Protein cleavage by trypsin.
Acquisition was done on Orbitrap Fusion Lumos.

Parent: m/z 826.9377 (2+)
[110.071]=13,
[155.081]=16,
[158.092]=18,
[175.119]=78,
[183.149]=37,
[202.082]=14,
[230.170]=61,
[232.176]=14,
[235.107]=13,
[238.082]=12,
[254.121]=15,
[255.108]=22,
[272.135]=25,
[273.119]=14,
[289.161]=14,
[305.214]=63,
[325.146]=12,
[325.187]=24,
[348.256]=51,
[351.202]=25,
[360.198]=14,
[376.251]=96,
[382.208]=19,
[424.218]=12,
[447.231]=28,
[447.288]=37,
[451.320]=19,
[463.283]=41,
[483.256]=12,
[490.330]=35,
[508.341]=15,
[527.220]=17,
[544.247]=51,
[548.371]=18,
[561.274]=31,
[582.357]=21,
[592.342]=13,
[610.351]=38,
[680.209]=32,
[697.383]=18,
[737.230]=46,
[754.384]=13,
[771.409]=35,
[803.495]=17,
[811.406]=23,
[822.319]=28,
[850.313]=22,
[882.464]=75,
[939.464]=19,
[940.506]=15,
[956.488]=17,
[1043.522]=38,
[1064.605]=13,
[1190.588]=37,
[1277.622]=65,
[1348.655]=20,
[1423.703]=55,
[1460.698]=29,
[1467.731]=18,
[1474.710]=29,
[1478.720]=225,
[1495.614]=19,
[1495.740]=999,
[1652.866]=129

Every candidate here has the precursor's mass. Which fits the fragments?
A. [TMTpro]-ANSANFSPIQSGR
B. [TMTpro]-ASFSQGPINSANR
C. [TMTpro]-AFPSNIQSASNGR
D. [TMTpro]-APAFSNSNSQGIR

(B)

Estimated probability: 99%
Peak annotations: 158.092: y1-NH3, 175.119: y1, 255.108: int(SQG-H2O), 272.135: y2-NH3, 273.119: int(SQG), 289.161: y2, 305.214: tag ion, 325.187: int(PIN), 348.256: a1, 360.198: y3, 376.251: b1, 382.208: int(GPIN), 447.231: y4, 463.283: b2, 483.256: int(PINSA), 544.247: y5-NH3, 561.274: y5, 582.357: a3, 592.342: b3-H2O, 610.351: b3, 697.383: b4, 754.384: y7-NH3, 771.409: y7, 811.406: y8-NH3, 882.464: b6, 939.464: y9-NH3, 956.488: y9, 1043.522: y10, 1190.588: y11, 1277.622: y12, 1652.866: parent